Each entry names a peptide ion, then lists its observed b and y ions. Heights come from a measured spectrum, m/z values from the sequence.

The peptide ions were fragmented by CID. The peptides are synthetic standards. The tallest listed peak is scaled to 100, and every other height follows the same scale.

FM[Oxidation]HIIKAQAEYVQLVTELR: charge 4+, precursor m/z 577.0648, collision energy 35
175.1190 1 = y1
209.1264 1 = y3^2
259.6503 3 = y4^2
273.1307 1 = b4^2
286.4949 1 = b7^3
288.2030 7 = y2
295.1111 1 = b2
309.1845 9 = y5^2
329.1811 1 = b8^3
365.7265 6 = y6^2
417.2456 13 = y3
429.7558 7 = y7^2
432.1700 1 = b3
483.2516 21 = b12^3
493.2680 2 = b8^2
518.2933 81 = y4
525.9378 45 = b13^3
545.2541 2 = b4
549.9737 1 = y14^3
587.6683 3 = y15^3
593.3079 3 = b10^2
596.6553 35 = b15^3
617.3617 40 = y5
625.3430 1 = y10^2
625.3630 1 = y16^3
630.3378 17 = b16^3
658.3381 2 = b5
660.8615 1 = y11^2
671.0493 2 = y17^3
673.3521 1 = b17^3
674.8395 28 = b11^2
724.3738 39 = b12^2
724.8908 39 = y12^2
730.4457 24 = y6
760.4094 1 = y13^2
786.4331 1 = b6
788.4030 100 = b13^2
824.4568 1 = y14^2
844.9451 81 = b14^2
857.4702 1 = b7
858.5043 3 = y7
894.4793 7 = b15^2
937.5410 1 = y16^2
957.5728 1 = y8
985.5288 1 = b8
1006.0704 1 = y17^2
1009.5244 1 = b17^2
1056.5659 1 = b9
1120.6361 1 = y9
1185.6085 1 = b10
1447.7402 1 = b12
1448.7744 1 = y12

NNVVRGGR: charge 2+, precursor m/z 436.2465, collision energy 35
175.1190 14 = y1
223.1351 1 = y4^2
229.0931 16 = b2
232.1404 1 = y2
272.6693 3 = y5^2
289.1619 13 = y3
292.1692 2 = b5^2
320.6799 1 = b6^2
322.2036 7 = y6^2
328.1616 13 = b3
349.1906 2 = b7^2
379.2250 7 = y7^2
427.2299 100 = b4
445.2630 1 = y4
544.3314 6 = y5
583.3311 7 = b5
640.3525 1 = b6
643.3998 3 = y6
697.3740 9 = b7
757.4427 3 = y7

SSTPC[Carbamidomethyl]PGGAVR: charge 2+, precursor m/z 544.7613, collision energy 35
175.0713 1 = b2
175.1190 1 = y1
230.1373 1 = y5^2
274.1874 1 = y2
276.1190 2 = b3
278.6637 1 = y6^2
345.2245 1 = y3
358.6790 1 = y7^2
373.1718 1 = b4
402.2459 1 = y4
407.2054 100 = y8^2
457.7293 31 = y9^2
459.2674 1 = y5
501.2453 1 = y10^2
533.2025 5 = b5
556.3202 18 = y6
630.2552 1 = b6
687.2767 1 = b7
716.3508 2 = y7
744.2981 1 = b8
813.4036 32 = y8
815.3352 2 = b9
914.4036 3 = b10
914.4512 3 = y9
1001.4833 1 = y10

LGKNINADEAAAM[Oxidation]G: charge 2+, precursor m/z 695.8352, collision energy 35
223.0747 27 = y2
294.1118 35 = y3
299.2078 5 = b3
356.2110 2 = b7^2
365.1489 22 = y4
413.2507 13 = b4
436.1860 21 = y5
478.2458 1 = b9^2
513.7643 2 = b10^2
526.3348 52 = b5
549.2829 9 = b11^2
565.2286 22 = y6
584.8015 34 = b12^2
610.7824 4 = y12^2
639.2932 6 = y13^2
640.3777 45 = b6
658.3192 93 = b13^2
680.2556 28 = y7
711.4148 43 = b7
751.2927 25 = y8
826.4418 48 = b8
865.3356 38 = y9
955.4843 41 = b9
978.4197 6 = y10
1026.5215 61 = b10
1092.4626 7 = y11
1097.5586 93 = b11
1168.5957 100 = b12
1220.5576 1 = y12
1277.5791 1 = y13

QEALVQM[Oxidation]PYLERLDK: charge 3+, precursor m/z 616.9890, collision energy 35
188.1155 1 = y3^2
258.1085 2 = b2
262.1397 1 = y2
266.1661 1 = y4^2
329.1456 1 = b3
375.2238 1 = y3
387.2294 1 = y6^2
442.2296 2 = b4
517.2875 6 = y8^2
531.3250 9 = y4
541.2980 2 = b5
590.8052 10 = y9^2
654.8345 84 = y10^2
660.3675 1 = y5
669.3566 1 = b6
704.3687 100 = y11^2
760.9107 17 = y12^2
773.4516 1 = y6
794.4136 1 = b13^2
796.4293 29 = y13^2
816.3920 1 = b7
851.9271 2 = b14^2
860.9506 2 = y14^2
913.4448 1 = b8
936.5149 1 = y7
1033.5676 2 = y8
1076.5081 1 = b9
1180.6030 1 = y9

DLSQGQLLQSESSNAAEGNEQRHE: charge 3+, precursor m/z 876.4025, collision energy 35
285.1194 1 = y2
285.1432 1 = y4^2
316.1503 2 = b3
406.6859 1 = y6^2
435.1967 4 = y7^2
441.2205 1 = y3
444.2089 2 = b4
499.7180 3 = y8^2
501.2303 3 = b5
535.2365 2 = y9^2
569.2791 2 = y4
570.7551 3 = y10^2
627.7766 3 = y11^2
629.2889 5 = b6
671.2925 5 = y12^2
698.3217 1 = y5
714.8085 14 = y13^2
742.3730 10 = b7
779.3298 11 = y14^2
812.3646 2 = y6
822.8459 47 = y15^2
855.4570 12 = b8
869.3860 4 = y7
886.8751 18 = y16^2
943.4172 78 = y17^2
983.5156 5 = b9
998.4286 2 = y8
999.9592 58 = y18^2
1063.9885 22 = y19^2
1069.4657 2 = y9
1070.5476 3 = b10
1092.4993 100 = y20^2
1140.5028 3 = y10
1156.5286 16 = y21^2
1172.0439 1 = b22^2
1200.0446 33 = y22^2
1240.5735 1 = b23^2
1254.5458 1 = y11
1256.5865 1 = y23^2
1286.6223 1 = b12
1341.5778 1 = y12
1373.6543 1 = b13
1428.6099 1 = y13
1487.6973 1 = b14
1558.7344 1 = b15
1629.7715 1 = b16
1644.6844 1 = y15
1758.8141 1 = b17
1885.8270 1 = y17

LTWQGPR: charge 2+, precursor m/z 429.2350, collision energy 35
175.1190 2 = y1
215.1390 29 = b2
229.1295 1 = y4^2
272.1717 7 = y2
322.1692 41 = y5^2
329.1932 42 = y3
372.6930 9 = y6^2
401.2183 4 = b3
457.2518 22 = y4
529.2769 16 = b4
586.2984 4 = b5
643.3311 100 = y5
683.3511 1 = b6
744.3787 13 = y6

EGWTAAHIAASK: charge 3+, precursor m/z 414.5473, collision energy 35
147.1128 1 = y1
153.0946 1 = y3^2
187.0713 3 = b2
188.6132 1 = y4^2
234.1448 1 = y2
245.1552 1 = y5^2
305.1819 2 = y3
313.6847 5 = y6^2
349.2032 59 = y7^2
373.1506 1 = b3
376.2191 1 = y4
377.1694 1 = b7^2
384.7218 100 = y8^2
435.2456 37 = y9^2
474.1983 1 = b4
489.3031 1 = y5
528.2853 8 = y10^2
545.2354 1 = b5
548.2645 1 = b11^2
556.7960 1 = y11^2
626.3621 1 = y6
697.3992 1 = y7
753.3315 1 = b7
768.4363 1 = y8
869.4839 1 = y9

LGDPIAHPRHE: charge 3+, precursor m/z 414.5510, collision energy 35
143.0633 1 = y2^2
148.0604 1 = y1
171.1128 7 = b2
221.1139 1 = y3^2
269.6403 1 = y4^2
285.1194 1 = y2
286.1397 12 = b3
338.1697 1 = y5^2
352.6899 3 = b7^2
373.6883 1 = y6^2
383.1925 1 = b4
401.2163 1 = b8^2
430.2303 1 = y7^2
441.2205 1 = y3
478.7567 73 = y8^2
479.2669 73 = b9^2
496.2766 1 = b5
536.2701 34 = y9^2
538.2732 5 = y4
547.7963 2 = b10^2
564.7809 100 = y10^2
567.3137 1 = b6
675.3322 1 = y5
704.3726 1 = b7
746.3693 1 = y6
859.4533 1 = y7
956.5061 1 = y8
957.5265 1 = b9

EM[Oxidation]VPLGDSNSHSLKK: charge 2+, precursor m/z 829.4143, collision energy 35
275.2078 2 = y2
277.0853 8 = b2
376.1537 11 = b3
388.2918 4 = y3
407.2325 1 = y7^2
473.2065 1 = b4
475.3239 9 = y4
508.2620 1 = y9^2
586.2905 6 = b5
593.3148 4 = y11^2
612.3828 10 = y5
641.8411 72 = y12^2
643.3120 5 = b6
691.3754 54 = y13^2
692.3141 17 = b13^2
699.4148 9 = y6
756.3616 18 = b14^2
758.3389 19 = b7
764.8931 22 = y14^2
813.4577 8 = y7
900.4897 47 = y8
959.4139 1 = b9
1015.5167 8 = y9
1046.4459 3 = b10
1072.5382 30 = y10
1183.5048 4 = b11
1185.6222 7 = y11
1270.5369 4 = b12
1282.6750 100 = y12
1381.7434 7 = y13
1383.6208 9 = b13
1511.7158 3 = b14
1528.7788 1 = y14

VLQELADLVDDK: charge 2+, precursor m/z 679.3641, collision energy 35
213.1598 7 = b2
262.1397 15 = y2
341.2183 13 = b3
352.6767 1 = y6^2
377.1667 45 = y3
388.1953 1 = y7^2
444.7373 4 = y8^2
470.2609 18 = b4
476.2351 27 = y4
509.2586 1 = y9^2
573.2878 100 = y10^2
583.3450 42 = b5
589.3192 19 = y5
629.8299 14 = y11^2
654.3821 36 = b6
704.3461 64 = y6
769.4091 15 = b7
775.3832 96 = y7
882.4931 25 = b8
888.4673 36 = y8
981.5615 58 = b9
1017.5099 53 = y9
1096.5885 10 = b10
1145.5685 35 = y10
1211.6154 5 = b11
1258.6525 1 = y11

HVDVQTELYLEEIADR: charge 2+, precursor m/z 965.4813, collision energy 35
290.1459 2 = y2
352.1616 10 = b3
361.1830 5 = y3
451.2299 22 = b4
474.2671 10 = y4
543.2667 2 = b9^2
561.2955 1 = y9^2
579.2885 18 = b5
603.3097 17 = y5
664.3301 1 = b11^2
676.3406 1 = y11^2
680.3362 9 = b6
732.3522 26 = y6
740.3699 2 = y12^2
785.3934 2 = b13^2
789.9041 3 = y13^2
809.3788 19 = b7
845.4363 37 = y7
847.4176 3 = y14^2
878.4254 2 = b15^2
922.4629 42 = b8
1008.4996 57 = y8
1085.5262 28 = b9
1121.5837 45 = y9
1198.6102 20 = b10
1250.6263 35 = y10
1327.6528 17 = b11
1351.6740 60 = y11
1456.6954 12 = b12
1479.7325 42 = y12
1569.7795 12 = b13
1578.8010 26 = y13
1640.8167 4 = b14
1693.8279 100 = y14
1755.8436 12 = b15
1792.8964 8 = y15